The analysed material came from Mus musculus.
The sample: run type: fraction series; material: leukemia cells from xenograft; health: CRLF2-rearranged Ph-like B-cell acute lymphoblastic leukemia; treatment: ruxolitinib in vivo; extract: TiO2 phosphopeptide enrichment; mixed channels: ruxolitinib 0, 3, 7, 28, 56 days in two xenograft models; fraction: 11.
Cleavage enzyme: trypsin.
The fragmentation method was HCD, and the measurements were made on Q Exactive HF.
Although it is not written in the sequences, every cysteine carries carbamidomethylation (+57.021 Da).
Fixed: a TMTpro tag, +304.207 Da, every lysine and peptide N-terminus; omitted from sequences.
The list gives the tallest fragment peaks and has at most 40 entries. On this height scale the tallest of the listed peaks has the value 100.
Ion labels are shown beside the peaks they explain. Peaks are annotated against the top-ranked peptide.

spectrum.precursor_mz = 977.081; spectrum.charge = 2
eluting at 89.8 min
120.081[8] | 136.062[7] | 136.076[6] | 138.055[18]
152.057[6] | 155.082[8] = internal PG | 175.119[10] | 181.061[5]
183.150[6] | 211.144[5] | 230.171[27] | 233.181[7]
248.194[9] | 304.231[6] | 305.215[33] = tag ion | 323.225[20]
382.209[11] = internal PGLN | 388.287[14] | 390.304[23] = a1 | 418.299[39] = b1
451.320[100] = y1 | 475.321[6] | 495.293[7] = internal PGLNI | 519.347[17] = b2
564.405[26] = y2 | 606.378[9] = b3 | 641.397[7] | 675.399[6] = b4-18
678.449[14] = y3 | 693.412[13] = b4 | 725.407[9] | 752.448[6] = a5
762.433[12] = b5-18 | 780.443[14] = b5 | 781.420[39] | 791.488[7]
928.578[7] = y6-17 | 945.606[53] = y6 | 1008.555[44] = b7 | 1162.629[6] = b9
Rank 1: LTSSSIDPGLNIK (99%)
Modifications: only the fixed ones; Protein match: Deoxynucleotidyltransferase terminal-interacting protein 2 (Dnttip2, Q8R2M2); Species: Mus musculus; Stretches of unproven order: I6-D7, P8-G9